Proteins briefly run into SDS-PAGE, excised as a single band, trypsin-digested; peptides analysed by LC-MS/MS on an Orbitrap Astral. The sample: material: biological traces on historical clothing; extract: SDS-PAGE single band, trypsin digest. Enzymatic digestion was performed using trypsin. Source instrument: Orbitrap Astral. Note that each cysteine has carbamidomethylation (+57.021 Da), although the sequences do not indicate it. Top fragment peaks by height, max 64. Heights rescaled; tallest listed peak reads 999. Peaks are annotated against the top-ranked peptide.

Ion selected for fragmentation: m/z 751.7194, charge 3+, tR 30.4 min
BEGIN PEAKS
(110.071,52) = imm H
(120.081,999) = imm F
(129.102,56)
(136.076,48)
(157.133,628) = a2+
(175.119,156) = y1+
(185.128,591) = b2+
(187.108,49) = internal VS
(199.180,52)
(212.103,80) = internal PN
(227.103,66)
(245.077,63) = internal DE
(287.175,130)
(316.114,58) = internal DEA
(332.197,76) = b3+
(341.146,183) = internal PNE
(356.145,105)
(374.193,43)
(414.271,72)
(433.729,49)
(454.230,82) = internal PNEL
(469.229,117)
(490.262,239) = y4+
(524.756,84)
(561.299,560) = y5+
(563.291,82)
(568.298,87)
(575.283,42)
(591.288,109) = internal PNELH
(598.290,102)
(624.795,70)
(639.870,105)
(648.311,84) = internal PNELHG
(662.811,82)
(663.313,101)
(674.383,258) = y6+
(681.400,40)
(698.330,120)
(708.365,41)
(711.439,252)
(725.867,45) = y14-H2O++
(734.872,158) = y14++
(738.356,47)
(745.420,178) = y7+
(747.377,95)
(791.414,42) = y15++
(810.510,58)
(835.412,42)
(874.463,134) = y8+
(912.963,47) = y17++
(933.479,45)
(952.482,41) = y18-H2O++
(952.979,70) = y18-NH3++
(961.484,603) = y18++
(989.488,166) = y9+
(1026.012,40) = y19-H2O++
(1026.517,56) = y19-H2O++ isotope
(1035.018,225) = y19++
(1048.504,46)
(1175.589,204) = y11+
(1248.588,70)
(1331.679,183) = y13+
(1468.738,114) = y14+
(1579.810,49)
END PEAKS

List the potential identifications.
ALFPNELHGVSVDEAIASVER, probability 99%

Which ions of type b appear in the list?
b2 and b3.

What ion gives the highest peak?
It is imm F at m/z 120.081: the immonium ion of phenylalanine.

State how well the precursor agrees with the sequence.
The calculated m/z equals 751.7218; accordingly, the error equals -3.3 ppm.